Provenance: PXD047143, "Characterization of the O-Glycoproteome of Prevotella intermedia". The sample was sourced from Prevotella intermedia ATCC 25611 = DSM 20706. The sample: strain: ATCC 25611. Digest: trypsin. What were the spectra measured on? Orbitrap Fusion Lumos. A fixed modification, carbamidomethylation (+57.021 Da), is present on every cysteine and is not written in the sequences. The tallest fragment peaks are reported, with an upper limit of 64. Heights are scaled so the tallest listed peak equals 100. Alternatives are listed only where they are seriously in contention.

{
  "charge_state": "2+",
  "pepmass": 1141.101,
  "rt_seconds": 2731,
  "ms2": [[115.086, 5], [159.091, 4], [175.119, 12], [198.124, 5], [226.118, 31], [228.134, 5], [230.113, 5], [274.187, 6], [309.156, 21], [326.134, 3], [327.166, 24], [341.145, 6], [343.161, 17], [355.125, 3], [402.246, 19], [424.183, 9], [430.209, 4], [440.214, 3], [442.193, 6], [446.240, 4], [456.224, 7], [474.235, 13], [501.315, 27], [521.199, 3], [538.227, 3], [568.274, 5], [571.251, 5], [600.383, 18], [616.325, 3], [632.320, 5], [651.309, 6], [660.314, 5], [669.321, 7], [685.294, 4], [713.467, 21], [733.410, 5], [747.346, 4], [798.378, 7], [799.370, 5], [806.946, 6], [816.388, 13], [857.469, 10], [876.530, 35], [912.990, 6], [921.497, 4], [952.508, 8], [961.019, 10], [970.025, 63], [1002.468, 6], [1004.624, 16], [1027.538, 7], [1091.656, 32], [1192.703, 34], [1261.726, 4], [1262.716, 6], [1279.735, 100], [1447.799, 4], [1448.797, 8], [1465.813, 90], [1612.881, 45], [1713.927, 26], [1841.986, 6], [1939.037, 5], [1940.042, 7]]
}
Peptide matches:
- INDPQTFWSTSKYLVVQVR	99%
Modifications: none; Theoretical neutral mass: 2280.1903 Da; Matched intensity: 92%; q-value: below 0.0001; Precursor neutral mass: 2280.187 Da; Residues whose order the peaks leave open: I1-N2
Ion assignments: W immonium = 159.091; y1 = 175.119; internal PQ-CO = 198.124; internal PQ = 226.118; b2 = 228.134; internal QT = 230.113; y2 = 274.187; internal PQT-H2O = 309.156; b3-NH3 = 326.134; internal PQT = 327.166; internal DPQ = 341.145; b3 = 343.161; y3 = 402.246; b4 = 440.214; internal DPQT = 442.193; internal PQTF = 474.235; y4 = 501.315; b5 = 568.274; y5 = 600.383; b6-H2O = 651.309; internal PQTFW = 660.314; b6 = 669.321; y6 = 713.467; y12^2 = 733.410; internal PQTFWS = 747.346; b7-H2O = 798.378; y13^2 = 806.946; b7 = 816.388; y14^2 = 857.469; y7 = 876.530; y15-NH3^2 = 912.990; y15^2 = 921.497; y16-H2O^2 = 961.019; y16^2 = 970.025; b8 = 1002.468; y8 = 1004.624; y17^2 = 1027.538; y9 = 1091.656; y10 = 1192.703; y11-H2O = 1261.726; y11-NH3 = 1262.716; y11 = 1279.735; y12-H2O = 1447.799; y12-NH3 = 1448.797; y12 = 1465.813; y13 = 1612.881; y14 = 1713.927; y15 = 1841.986; y16 = 1939.037; y16 iso1 = 1940.042